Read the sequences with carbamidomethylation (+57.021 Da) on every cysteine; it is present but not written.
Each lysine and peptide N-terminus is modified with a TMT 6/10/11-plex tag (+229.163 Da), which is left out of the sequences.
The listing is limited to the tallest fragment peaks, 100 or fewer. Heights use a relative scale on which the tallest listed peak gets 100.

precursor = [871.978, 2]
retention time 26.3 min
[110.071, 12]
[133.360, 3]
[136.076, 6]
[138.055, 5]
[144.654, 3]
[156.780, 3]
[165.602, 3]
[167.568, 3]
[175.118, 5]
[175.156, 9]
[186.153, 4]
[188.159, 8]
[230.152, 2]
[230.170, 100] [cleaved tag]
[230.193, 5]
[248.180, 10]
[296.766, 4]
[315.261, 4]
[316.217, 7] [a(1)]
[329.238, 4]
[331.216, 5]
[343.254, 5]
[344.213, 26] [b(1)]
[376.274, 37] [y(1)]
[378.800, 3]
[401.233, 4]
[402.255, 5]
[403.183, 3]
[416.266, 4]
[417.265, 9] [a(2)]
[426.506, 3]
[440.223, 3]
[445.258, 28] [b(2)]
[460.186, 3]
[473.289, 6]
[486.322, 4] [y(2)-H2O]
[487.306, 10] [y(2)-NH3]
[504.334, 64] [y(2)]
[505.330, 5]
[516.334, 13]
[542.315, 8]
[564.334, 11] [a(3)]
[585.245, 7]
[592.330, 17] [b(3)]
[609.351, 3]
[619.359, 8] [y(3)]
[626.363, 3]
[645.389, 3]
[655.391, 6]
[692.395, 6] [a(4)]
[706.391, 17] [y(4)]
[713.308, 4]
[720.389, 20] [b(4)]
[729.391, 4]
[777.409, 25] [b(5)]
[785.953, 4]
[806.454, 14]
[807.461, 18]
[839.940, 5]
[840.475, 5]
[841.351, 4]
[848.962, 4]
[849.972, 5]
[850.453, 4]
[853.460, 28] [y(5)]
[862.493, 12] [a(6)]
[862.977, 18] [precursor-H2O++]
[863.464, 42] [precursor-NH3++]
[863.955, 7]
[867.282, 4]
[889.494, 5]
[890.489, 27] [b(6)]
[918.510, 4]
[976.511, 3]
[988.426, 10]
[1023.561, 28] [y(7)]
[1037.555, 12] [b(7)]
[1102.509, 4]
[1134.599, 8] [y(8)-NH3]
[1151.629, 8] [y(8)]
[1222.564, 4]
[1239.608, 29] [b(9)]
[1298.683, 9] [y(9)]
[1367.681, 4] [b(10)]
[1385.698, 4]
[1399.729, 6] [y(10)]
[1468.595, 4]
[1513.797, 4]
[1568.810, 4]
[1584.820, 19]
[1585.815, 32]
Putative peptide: NTFQGIFSDQK
P(correct): 0.99
Mods: only the fixed ones
Elemental formula: C73[13C]8H125N17[15N]2O23
Theoretical neutral mass: 1741.9405 Da
Backbone bonds with an ion: 10 of 10
Protein: Ubiquitin carboxyl-terminal hydrolase 24 (USP24, A0A8V0ZQ83)
Residues: 1792-1802
Species: Gallus gallus
Precursor neutral mass: 1741.941 Da
Stretches of unproven order: none

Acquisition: Organism: Gallus gallus. The sample: strain: specific-pathogen-free chicken; material: bursa of Fabricius; fraction: 8. Protease for the digest: trypsin. Spectra were acquired by HCD fragmentation; the instrument was Q Exactive Plus.